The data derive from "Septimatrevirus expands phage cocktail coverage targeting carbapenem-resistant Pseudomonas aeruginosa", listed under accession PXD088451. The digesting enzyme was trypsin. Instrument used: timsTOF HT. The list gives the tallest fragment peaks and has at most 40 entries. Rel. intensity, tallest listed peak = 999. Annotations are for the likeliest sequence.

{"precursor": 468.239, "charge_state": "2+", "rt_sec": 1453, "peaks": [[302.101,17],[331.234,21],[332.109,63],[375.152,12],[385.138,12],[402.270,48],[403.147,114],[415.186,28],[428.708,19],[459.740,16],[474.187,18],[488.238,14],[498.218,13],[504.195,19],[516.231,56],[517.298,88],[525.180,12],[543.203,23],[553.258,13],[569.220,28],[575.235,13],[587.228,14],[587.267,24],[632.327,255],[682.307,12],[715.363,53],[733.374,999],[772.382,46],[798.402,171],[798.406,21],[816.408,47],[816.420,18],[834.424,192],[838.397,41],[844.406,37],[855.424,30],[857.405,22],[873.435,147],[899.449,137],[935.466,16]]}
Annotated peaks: {"331.234": "y3", "402.270": "y4", "517.298": "y5", "632.327": "y6", "733.374": "y7", "834.424": "y8", "715.363": "y7-H2O", "816.408": "y8-H2O", "587.228": "b6-H2O", "935.466": "precursor", "302.101": "internal-DDA", "332.109": "internal-TDD", "403.147": "internal-TDDA", "415.186": "internal-DDAI"}
Call: TTTDDAIAK
Match confidence: secure, 99%
Next best: none
Mods: none | Molecular formula: C38H66N10O17 | Theoretical neutral mass: 934.4607 Da | Matched intensity: 67% | Bond coverage: 6 of 8 | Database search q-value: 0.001 | Measured neutral mass: 934.463 Da | Cleavage: one end was not made by the enzyme | Residues whose order the peaks leave open: I7-K9